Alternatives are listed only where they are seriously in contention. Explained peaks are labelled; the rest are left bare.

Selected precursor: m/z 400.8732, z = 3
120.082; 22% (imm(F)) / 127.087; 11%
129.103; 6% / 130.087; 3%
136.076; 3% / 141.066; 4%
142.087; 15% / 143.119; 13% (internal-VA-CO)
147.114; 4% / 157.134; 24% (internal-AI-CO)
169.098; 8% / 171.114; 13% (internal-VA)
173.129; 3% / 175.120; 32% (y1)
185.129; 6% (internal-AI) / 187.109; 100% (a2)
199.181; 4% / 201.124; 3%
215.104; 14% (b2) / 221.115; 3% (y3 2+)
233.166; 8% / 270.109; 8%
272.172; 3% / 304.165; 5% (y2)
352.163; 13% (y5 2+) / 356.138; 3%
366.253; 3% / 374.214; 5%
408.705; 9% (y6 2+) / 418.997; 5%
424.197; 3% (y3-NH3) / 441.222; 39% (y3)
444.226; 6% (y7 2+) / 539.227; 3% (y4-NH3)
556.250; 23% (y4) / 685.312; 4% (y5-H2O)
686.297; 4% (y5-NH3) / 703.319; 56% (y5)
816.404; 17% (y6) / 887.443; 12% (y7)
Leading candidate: DVVAIFDHER (prob. 99%)
Elemental formula: C53H81N15O17 | Precursor mass error: +3.6 ppm | Protein match: glucose-6-phosphate 1-epimerase (At4g23730, A0A1P8B8W1) | Location: 227-236 | Precursor neutral mass: 1199.598 Da

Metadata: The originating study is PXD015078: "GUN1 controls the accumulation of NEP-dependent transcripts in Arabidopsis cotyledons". Taxon: Arabidopsis thaliana. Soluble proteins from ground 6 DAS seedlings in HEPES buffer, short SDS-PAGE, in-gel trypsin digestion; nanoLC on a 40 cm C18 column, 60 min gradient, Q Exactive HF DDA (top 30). Experimental condition: strain: Col-0; genotype: wild type; material: seedlings (cotyledons); treatment: none (no lincomycin); time: 6 days after sowing; extract: soluble protein fraction. The peptides come from proteins digested with trypsin.